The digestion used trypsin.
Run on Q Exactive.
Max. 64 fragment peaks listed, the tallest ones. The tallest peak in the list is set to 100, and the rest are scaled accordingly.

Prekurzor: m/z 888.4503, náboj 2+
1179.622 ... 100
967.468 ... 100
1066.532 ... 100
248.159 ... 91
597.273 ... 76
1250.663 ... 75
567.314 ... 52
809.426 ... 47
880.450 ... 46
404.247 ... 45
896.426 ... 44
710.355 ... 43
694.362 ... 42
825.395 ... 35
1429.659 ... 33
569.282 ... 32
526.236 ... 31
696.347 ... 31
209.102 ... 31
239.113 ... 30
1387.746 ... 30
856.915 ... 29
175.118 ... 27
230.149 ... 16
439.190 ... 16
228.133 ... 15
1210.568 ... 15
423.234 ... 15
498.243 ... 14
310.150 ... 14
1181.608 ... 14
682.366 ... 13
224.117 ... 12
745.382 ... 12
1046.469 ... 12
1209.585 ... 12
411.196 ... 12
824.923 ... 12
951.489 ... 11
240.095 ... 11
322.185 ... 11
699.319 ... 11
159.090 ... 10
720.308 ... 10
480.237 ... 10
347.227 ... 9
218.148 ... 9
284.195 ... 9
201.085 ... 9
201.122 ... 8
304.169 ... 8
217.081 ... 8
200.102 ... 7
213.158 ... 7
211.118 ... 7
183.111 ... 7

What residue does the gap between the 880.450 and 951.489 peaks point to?
gap=71.039; residue=alanine (A); residue mass=71.037

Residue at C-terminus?
Lysine, written K.

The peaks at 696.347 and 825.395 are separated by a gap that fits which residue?
The match is glutamate (E): gap 129.048, residue mass 129.043.

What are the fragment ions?
248.16 [y2 +TK]; 347.23 [y3 +V]; 404.25 [y4 +G]; 567.31 [y5 +Y]; 696.35 [y6 +E]; 825.40 [y7 +E]; 896.43 [y8 +A]; 967.47 [y9 +A]; 1066.53 [y10 +V]; 1179.62 [y11 +L]; 1250.66 [y12 +A]; 694.36 [y13^2 +H]; 526.24 [b4]; 597.27 [b5 +A]; 710.36 [b6 +L]; 809.43 [b7 +V]; 880.45 [b8 +A]; 951.49 [b9 +A]; 1209.59 [b11 +EE]; 1429.66 [b13 +YG]; 230.15 [y2-H2O]; 498.24 [a4]; 569.28 [a5]; 682.37 [a6]; 183.11 [int(VT-H2O)]; 201.09 [int(AE)]; 201.12 [int(VT)]; 209.10 [int(HA)]; 211.12 [int(TH-CO)]; 213.16 [int(LV)]; 239.11 [int(TH)]; 284.20 [int(ALV)]; 310.15 [int(THA)]; 322.19 [int(HAL)]; 411.20 [int(TTHA)]; 423.23 [int(THAL)]; 159.09 [immonium W]

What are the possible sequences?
{"WTTHALVAAEEYGVTK": "99%"}

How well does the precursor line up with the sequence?
m/z calculated: 888.4518. Resulting error: -1.7 ppm.

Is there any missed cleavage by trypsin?
No.

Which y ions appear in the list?
y2, y3, y4, y5, y6, y7, y8, y9, y10, y11, y12 and y13.

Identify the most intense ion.
m/z 1179.622 = y11; the last 11 residues (LVAAEEYGVTK), charge 1+.